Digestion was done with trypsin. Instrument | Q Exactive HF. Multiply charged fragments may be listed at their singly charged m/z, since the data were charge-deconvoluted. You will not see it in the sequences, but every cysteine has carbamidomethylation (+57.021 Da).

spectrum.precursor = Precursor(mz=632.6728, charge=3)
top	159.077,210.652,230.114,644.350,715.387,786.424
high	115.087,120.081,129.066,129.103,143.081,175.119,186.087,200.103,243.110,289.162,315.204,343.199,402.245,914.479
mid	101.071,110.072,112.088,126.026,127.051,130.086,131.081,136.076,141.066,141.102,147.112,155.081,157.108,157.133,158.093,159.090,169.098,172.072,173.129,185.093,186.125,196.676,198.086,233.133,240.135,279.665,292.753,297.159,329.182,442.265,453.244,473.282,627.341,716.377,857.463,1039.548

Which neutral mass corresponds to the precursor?
With 1.00728 as the proton mass, (m/z − 1.00728) × 3 = 1894.997 Da.

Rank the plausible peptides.
- TGAIVGGALGGGAGAAAGNALGGR (prob. 99%)

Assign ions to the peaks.
101.071: int GA-28; 112.088: imm(R-17); 115.087: int AA-28; 129.066: int GA; 131.081: a2; 141.066: b2-18; 143.081: int AA; 157.108: y1-18; 158.093: y1-17; 159.077: b2; 172.072: int GN; 175.119: y1; 186.087: int NA; 200.103: int AGA; 230.114: b3; 243.110: int AGN; 289.162: y3; 315.204: a4; 343.199: b4; 402.245: y4; 442.265: b5; 473.282: y5; 627.341: b8; 644.350: y7; 715.387: y8; 786.424: y9; 857.463: y10; 914.479: y11; 1039.548: b14

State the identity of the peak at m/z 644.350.
m/z 644.350 is assigned as y7, that is, the last 7 residues (GNALGGR), charge 1+.

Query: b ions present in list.
b2, b3, b4, b5, b8 and b14.

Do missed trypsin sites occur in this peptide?
No.